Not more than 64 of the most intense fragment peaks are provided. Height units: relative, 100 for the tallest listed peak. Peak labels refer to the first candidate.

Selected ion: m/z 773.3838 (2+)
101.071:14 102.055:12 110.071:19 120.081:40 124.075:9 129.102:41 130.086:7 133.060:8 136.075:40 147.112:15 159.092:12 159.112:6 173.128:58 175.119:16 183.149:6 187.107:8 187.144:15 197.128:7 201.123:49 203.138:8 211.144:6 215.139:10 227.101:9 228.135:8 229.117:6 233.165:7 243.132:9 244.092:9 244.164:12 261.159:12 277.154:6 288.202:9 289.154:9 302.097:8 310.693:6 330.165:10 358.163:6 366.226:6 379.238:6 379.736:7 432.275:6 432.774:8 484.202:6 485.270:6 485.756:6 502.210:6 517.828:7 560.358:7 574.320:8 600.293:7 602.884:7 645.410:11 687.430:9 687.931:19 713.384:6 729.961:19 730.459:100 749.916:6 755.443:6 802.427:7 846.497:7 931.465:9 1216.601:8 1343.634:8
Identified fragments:
ion	m/z
imm. Q	101.071
imm. E	102.055
a2	173.128
b2	201.123
y2	203.138
internal EGD	302.097
b3	330.165
b5-H2O	484.202
internal LKDQ	485.270
b5	502.210
y5	574.320
y11-NH3++	600.293
y7	802.427
y8	931.465
y11	1216.601
b12	1343.634
Best candidate: SLEGDLEDLKDQIA [99%]
Modifications: none
Molecular formula: C65H108N16O27
Mass error: -2.5 ppm
Explained intensity: 27%
Cleavages seen: 7 of 13
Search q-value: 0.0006
Protein: Lamin-B1 (LMNB1, P20700)
Specificity: one end was not made by the enzyme

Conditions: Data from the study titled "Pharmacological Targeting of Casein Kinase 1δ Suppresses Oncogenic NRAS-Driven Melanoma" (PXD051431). Species sampled: Homo sapiens. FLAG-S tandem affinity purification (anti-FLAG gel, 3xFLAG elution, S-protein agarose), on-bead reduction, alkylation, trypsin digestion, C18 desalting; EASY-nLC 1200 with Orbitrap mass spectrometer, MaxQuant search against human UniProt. Sample conditions: material: cells; treatment: bait: FLAG-S-USP46; extract: tandem affinity purification (anti-FLAG then S-protein). The protease used was trypsin. Run on Q Exactive, fragmented with HCD.